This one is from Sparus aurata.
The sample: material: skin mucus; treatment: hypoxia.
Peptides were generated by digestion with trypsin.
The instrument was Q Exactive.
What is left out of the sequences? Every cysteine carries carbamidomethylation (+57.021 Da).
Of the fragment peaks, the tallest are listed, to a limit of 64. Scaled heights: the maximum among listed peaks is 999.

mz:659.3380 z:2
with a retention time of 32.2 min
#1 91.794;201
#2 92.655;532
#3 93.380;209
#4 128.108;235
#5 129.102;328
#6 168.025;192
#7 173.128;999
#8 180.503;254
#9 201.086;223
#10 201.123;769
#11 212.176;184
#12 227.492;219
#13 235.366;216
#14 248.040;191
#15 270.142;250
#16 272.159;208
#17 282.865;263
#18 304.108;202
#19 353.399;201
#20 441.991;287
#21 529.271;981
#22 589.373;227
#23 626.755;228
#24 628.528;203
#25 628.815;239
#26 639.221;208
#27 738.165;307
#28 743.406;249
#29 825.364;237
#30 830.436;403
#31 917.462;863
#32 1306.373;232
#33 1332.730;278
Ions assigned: 173.13 (a2), 201.09 (int AE), 201.12 (b2), 272.16 (b3), 529.27 (y4), 743.41 (y6), 830.44 (y7), 917.46 (y8)
Best candidate: SIAESSTIPQER, probability 0.99
Calculated mass: 1316.6572 Da
Share of listed intensity explained: 43%
Cleavages seen: 6 of 11
Protein: COMM domain-containing protein 5 (commd5, A0A671Y4J2)
Precursor neutral mass: 1316.661 Da
Order not shown by the fragments: S1-I2, T7-I8, P9-R12